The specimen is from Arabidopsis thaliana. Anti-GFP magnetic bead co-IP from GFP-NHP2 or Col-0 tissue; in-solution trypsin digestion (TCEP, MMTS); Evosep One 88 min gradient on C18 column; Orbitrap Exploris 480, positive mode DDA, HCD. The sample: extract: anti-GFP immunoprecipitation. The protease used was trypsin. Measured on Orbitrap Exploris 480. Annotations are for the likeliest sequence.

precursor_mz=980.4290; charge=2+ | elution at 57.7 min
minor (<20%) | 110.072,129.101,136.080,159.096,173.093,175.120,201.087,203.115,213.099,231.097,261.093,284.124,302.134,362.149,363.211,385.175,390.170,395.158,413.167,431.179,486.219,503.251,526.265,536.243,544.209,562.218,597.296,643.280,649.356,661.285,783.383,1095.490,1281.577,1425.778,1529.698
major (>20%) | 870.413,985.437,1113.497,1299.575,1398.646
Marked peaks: 175.120: y1 +R; 526.265: y4 +YST; 597.296: y5 +A; 783.383: y6 +W; 870.413: y7 +S; 985.437: y8 +N[+0.9840]; 1113.497: y9 +Q; 1299.575: y10 +W; 1398.646: y11 +V; 1529.698: y12 +M; 201.087: b2 +AE; 302.134: b3 +T; 431.179: b4 +E; 562.218: b5 +M; 661.285: b6 +V; 1095.490: y9-H2O; 1281.577: y10-H2O; 284.124: b3-H2O; 413.167: b4-H2O; 544.209: b5-H2O; 643.280: b6-H2O; 173.093: a2; 231.097: ET internal; 261.093: EM internal
Leading candidate: AETEMVWQN[+0.9840]SWAYSTR
Confidence: 99%
PTMs: deamidation on N9
Theoretical neutral mass: 1958.8469 Da
Error: -1.7 ppm
Share of listed intensity explained: 81%
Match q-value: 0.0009
Precursor neutral mass: 1958.843 Da
Stretches of unproven order: A1-E2, Y13-T15